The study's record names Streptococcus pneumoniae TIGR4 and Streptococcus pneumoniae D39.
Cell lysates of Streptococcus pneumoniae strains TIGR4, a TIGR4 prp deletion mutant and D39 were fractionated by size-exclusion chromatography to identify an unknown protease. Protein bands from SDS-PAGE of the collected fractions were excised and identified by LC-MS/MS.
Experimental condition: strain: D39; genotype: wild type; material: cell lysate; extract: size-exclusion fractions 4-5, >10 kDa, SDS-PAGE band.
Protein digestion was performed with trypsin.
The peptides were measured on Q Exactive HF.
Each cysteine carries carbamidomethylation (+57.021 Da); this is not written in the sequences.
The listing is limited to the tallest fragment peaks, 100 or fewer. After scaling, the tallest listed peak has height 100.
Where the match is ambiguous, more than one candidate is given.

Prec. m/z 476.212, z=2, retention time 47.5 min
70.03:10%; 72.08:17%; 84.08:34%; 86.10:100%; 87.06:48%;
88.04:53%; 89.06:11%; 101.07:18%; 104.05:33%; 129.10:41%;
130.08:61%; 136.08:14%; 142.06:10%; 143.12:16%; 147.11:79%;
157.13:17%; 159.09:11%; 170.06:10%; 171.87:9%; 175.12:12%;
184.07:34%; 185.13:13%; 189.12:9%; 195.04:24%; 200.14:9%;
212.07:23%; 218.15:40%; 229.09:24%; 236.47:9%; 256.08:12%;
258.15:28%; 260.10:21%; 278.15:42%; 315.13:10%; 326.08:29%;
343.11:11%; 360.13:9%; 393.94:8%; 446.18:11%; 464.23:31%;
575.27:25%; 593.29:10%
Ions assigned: 147.11 [y(1) +K]; 278.15 [y(2) +M]; 464.23 [y(3) +W]; 229.09 [b(2) +NN]; 360.13 [b(3) +M]; 129.10 [y(1)-H2O]; 575.27 [y(4)-NH3]; 212.07 [b(2)-NH3]; 343.11 [b(3)-NH3]; 87.06 [a(1)]; 84.08 [imm K-NH3]; 101.07 [imm Q]; 104.05 [imm M]; 159.09 [imm W]
Candidates:
1. NNMQWMK	strong
Formula: C40H62N12O11S2 | Theoretical neutral mass: 950.4102 Da | Matched intensity: 41% | Bond coverage: 5 of 6 | Order taken from the database: none